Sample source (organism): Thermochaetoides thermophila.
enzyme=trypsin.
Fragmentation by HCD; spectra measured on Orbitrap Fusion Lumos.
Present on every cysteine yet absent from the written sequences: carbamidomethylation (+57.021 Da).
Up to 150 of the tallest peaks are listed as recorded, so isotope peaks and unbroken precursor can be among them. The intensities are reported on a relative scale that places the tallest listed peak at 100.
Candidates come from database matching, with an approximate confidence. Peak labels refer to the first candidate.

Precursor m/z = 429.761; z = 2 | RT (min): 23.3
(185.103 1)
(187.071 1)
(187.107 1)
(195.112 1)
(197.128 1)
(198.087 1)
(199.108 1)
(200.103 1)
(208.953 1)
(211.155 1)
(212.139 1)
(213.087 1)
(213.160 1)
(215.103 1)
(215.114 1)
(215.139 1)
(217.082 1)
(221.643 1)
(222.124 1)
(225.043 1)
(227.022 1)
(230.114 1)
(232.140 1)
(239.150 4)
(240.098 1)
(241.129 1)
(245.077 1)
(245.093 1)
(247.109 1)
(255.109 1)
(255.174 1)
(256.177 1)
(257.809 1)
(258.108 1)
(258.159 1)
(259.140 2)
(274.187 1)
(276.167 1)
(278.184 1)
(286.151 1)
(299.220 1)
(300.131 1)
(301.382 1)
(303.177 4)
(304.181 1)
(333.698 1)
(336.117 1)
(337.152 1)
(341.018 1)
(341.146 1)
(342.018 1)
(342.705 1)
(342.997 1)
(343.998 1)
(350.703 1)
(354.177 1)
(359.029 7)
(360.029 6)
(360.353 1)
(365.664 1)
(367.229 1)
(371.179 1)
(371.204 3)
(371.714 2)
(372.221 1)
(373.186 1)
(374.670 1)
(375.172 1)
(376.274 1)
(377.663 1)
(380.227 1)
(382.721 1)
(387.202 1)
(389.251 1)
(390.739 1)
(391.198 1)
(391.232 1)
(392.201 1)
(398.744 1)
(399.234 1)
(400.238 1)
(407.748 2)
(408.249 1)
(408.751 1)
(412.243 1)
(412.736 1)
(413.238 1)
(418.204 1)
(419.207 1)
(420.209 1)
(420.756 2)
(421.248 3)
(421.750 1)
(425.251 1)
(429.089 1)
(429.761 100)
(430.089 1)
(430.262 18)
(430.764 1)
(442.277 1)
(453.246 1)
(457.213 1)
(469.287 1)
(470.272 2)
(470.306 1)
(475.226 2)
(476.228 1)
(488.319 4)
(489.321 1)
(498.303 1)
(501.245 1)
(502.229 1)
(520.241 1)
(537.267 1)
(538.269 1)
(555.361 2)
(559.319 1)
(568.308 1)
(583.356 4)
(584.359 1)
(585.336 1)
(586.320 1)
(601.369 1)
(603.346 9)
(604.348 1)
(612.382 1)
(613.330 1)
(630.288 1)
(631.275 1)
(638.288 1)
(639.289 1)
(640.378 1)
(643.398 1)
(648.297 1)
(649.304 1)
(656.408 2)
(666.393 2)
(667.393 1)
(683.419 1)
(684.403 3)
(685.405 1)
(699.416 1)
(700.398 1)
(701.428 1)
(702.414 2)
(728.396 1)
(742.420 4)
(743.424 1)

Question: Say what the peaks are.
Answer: {"276.167": "y2 +TR", "389.251": "y3 +L", "488.319": "y4 +V", "603.346": "y5 +D", "380.227": "y6^2+ +R", "256.177": "b2 +VR", "371.204": "b3 +D", "470.272": "b4 +V", "583.356": "b5 +L", "684.403": "b6 +T", "342.705": "b6^2+", "258.159": "y2-H2O", "259.140": "y2-NH3", "372.221": "y3-NH3", "470.306": "y4-H2O", "585.336": "y5-H2O", "586.320": "y5-NH3", "742.420": "y6-NH3", "371.714": "y6-NH3^2+", "239.150": "b2-NH3", "354.177": "b3-NH3", "453.246": "b4-NH3", "666.393": "b6-H2O", "333.698": "b6-H2O^2+", "442.277": "a4", "555.361": "a5", "656.408": "a6", "420.756": "p-H2O^2+", "421.248": "p-NH3^2+", "429.761": "p^2+", "187.107": "int DV-CO", "197.128": "int LT-H2O", "213.160": "int VL", "215.103": "int DV", "215.139": "int LT", "421.750": "p-NH3^2+ iso1", "430.262": "p^2+ iso1", "430.764": "p^2+ iso2", "489.321": "y4 iso1", "584.359": "b5 iso1", "604.348": "y5 iso1", "667.393": "b6-H2O iso1", "685.405": "b6 iso1", "743.424": "y6-NH3 iso1"}

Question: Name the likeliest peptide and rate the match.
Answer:
- VRDVLTR - very high, 99%

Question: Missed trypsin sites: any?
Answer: 1 missed: after R2.

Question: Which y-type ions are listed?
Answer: y2, y3, y4, y5 and y6.

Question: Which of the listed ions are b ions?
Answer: b2, b3, b4, b5 and b6.

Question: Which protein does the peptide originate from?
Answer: Altered inheritance of mitochondria protein 24, mitochondrial (CTHT_0050020, G0SBE8, Chaetomium thermophilum), residues 309 to 315.